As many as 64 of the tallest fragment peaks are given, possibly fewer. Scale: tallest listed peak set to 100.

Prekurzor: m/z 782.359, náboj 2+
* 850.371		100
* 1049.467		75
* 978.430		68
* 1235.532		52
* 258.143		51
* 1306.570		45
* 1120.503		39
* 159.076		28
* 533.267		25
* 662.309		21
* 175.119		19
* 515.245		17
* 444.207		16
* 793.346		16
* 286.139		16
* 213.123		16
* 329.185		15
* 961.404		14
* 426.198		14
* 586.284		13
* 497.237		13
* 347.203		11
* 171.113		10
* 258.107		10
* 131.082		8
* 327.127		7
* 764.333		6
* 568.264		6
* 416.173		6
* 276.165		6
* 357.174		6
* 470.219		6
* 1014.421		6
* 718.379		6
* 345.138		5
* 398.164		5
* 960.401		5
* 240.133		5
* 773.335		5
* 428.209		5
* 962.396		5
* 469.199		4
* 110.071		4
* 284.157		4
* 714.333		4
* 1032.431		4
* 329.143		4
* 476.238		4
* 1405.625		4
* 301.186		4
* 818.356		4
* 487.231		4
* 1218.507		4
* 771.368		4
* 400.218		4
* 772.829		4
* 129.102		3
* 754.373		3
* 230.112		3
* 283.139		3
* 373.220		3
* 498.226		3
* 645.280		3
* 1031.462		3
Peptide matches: {"SAVADAAQGMEGEATR": 0.99}
Theoretical neutral mass: 1562.6995 Da | Explained intensity: 85% | Backbone bonds with an ion: 13 of 15
Fragment assignments:
* 850.371		100 "y8"
* 1049.467		75 "y10"
* 978.430		68 "y9"
* 1235.532		52 "y12"
* 258.143		51 "b3"
* 1306.570		45 "y13"
* 1120.503		39 "y11"
* 159.076		28 "b2"
* 533.267		25 "y5"
* 662.309		21 "y6"
* 175.119		19 "y1"
* 515.245		17 "b6"
* 444.207		16 "b5"
* 793.346		16 "y7"
* 286.139		16 "int(VAD)"
* 213.123		16 "?"
* 329.185		15 "b4"
* 961.404		14 "y9-NH3"
* 426.198		14 "b5-H2O"
* 586.284		13 "b7"
* 497.237		13 "b6-H2O"
* 347.203		11 "y3"
* 171.113		10 "int(AV)"
* 258.107		10 "int(ADA)"
* 131.082		8 "a2"
* 327.127		7 "?"
* 764.333		6 "?"
* 568.264		6 "?"
* 416.173		6 "?"
* 276.165		6 "y2"
* 357.174		6 "int(AVAD)"
* 470.219		6 "?"
* 1014.421		6 "b11-NH3"
* 718.379		6 "?"
* 345.138		5 "?"
* 398.164		5 "?"
* 960.401		5 "?"
* 240.133		5 "b3-H2O"
* 773.335		5 "?"
* 428.209		5 "?"
* 962.396		5 "?"
* 469.199		4 "?"
* 110.071		4 "?"
* 284.157		4 "?"
* 714.333		4 "b8"
* 1032.431		4 "y10-NH3"
* 329.143		4 "int(ADAA)"
* 476.238		4 "?"
* 1405.625		4 "y14"
* 301.186		4 "a4"
* 818.356		4 "?"
* 487.231		4 "?"
* 1218.507		4 "y12-NH3"
* 771.368		4 "b9"
* 400.218		4 "?"
* 772.829		4 "?"
* 129.102		3 "?"
* 754.373		3 "?"
* 230.112		3 "?"
* 283.139		3 "?"
* 373.220		3 "?"
* 498.226		3 "?"
* 645.280		3 "y6-NH3"
* 1031.462		3 "?"

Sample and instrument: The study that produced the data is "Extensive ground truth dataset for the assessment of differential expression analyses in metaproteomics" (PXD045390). Digestion was done with trypsin. Run on Orbitrap Exploris 480, fragmented with HCD.